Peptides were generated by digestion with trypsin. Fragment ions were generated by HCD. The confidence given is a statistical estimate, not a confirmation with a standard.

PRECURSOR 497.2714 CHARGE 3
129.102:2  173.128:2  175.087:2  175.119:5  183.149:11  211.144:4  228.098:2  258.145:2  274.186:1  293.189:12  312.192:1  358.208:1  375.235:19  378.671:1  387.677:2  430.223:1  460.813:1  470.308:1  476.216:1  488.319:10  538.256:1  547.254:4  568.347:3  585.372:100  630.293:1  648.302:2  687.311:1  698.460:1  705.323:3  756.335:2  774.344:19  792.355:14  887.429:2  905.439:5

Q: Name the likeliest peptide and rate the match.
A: KESMATGSIPITVR, 99%

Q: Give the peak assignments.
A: 175.119 y(1), 183.149 int(IP-CO), 211.144 int(IP), 258.145 b(2), 274.186 y(2), 293.189 y(5)++, 312.192 int(PIT), 358.208 y(3)-NH3, 375.235 y(3), 387.677 b(8)-H2O++, 470.308 y(4)-H2O, 476.216 b(4), 488.319 y(4), 547.254 b(5), 568.347 y(5)-NH3, 585.372 y(5), 630.293 b(6)-H2O, 648.302 b(6), 687.311 b(7)-H2O, 698.460 y(6), 705.323 b(7), 774.344 b(8)-H2O, 792.355 b(8), 887.429 b(9)-H2O, 905.439 b(9)

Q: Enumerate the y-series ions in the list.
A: y1, y2, y3, y4, y5 and y6.

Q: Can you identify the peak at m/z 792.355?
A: m/z 792.355: b(8), the first 8 residues (KESMATGS), charge 1+.

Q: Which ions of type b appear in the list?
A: b2, b4, b5, b6, b7, b8 and b9.